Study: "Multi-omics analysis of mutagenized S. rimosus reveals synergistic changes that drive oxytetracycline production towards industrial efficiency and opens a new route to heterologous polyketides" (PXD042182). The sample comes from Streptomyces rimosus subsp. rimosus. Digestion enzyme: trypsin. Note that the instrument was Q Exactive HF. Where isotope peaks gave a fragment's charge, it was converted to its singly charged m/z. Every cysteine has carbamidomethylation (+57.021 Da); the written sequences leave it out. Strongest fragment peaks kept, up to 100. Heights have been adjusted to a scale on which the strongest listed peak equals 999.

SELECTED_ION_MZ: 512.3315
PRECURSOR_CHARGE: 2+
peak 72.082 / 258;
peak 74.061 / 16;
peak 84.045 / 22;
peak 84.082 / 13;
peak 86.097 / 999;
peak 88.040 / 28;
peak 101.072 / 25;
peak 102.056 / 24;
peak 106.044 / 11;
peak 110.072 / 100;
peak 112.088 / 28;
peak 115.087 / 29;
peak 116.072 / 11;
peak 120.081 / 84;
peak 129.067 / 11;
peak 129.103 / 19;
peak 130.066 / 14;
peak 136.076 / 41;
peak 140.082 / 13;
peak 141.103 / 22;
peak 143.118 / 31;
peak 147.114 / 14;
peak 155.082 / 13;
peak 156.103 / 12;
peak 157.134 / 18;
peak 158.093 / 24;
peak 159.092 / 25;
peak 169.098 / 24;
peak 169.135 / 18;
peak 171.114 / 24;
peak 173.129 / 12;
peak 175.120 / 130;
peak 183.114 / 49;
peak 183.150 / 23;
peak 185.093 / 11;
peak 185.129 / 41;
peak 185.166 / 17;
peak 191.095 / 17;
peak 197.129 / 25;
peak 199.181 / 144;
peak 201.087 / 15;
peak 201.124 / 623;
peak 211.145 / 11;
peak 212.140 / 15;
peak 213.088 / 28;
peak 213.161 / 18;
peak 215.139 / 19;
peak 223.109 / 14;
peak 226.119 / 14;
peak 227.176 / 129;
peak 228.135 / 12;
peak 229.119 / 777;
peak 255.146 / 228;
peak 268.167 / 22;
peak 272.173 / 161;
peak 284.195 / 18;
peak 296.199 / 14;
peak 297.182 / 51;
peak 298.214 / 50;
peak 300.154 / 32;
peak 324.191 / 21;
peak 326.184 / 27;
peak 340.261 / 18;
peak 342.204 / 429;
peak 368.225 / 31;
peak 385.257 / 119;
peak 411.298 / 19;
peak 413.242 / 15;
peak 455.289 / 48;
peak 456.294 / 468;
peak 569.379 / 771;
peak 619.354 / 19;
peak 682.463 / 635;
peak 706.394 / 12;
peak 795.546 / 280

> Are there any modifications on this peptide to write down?
Negative.

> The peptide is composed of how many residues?
9 residues.

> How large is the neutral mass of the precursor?
Take the m/z, subtract 1.00728, multiply what remains by 2, and you get 1022.648 Da.

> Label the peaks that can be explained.
175.120 -> y1 | 272.173 -> y2 | 385.257 -> y3 | 456.294 -> y4 | 569.379 -> y5 | 682.463 -> y6 | 795.546 -> y7 | 229.119 -> b2 | 342.204 -> b3 | 455.289 -> b4 | 158.093 -> y1-NH3 | 255.146 -> y2-NH3 | 324.191 -> b3-H2O | 88.040 -> a1 | 201.124 -> a2 | 157.134 -> int(LA-CO) | 183.150 -> int(LP-CO) | 185.129 -> int(LA) | 199.181 -> int(LL-CO) | 211.145 -> int(LP) | 227.176 -> int(LL) | 298.214 -> int(LLA) | 340.261 -> int(LLL) | 411.298 -> int(LLLA) | 86.097 -> immonium L/I | 112.088 -> immonium R-NH3

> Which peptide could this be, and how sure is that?
DLLLLALPR
Match confidence: 99%
Not ruled out: nothing close

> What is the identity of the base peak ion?
m/z 86.097 is due to immonium L/I, that is, the immonium ion of leucine or isoleucine.